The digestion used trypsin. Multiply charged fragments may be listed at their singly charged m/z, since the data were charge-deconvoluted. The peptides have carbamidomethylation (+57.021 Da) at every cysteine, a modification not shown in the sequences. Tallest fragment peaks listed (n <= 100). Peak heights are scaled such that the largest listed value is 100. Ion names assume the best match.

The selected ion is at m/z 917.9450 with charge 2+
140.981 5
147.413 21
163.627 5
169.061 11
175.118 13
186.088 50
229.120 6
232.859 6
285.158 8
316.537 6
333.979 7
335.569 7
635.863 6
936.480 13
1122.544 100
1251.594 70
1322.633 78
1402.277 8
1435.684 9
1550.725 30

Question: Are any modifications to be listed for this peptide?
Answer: The answer is no.

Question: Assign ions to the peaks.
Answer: 169.061: b2-NH3, 175.118: y1, 186.088: b2, 229.120: DL internal, 285.158: b3, 936.480: y8, 1122.544: y10, 1251.594: y11, 1322.633: y12, 1435.684: y13, 1550.725: y14

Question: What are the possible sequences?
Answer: GQVDLAEGEEETFALAR, very high

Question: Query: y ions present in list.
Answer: y1, y8, y10, y11, y12, y13 and y14.

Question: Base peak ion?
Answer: m/z 1122.544 is assigned as y10, that is, the last 10 residues (GEEETFALAR), charge 1+.

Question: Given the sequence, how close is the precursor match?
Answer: The calculated m/z comes out at 917.9445, for an error of +0.5 ppm.

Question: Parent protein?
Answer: Ecotropic viral integration site 5 ortholog isoform X1 (LOC118262603, A0A9R0EF62, Spodoptera frugiperda), residues 442 to 458; the same sequence is also encoded elsewhere (other genes: 2).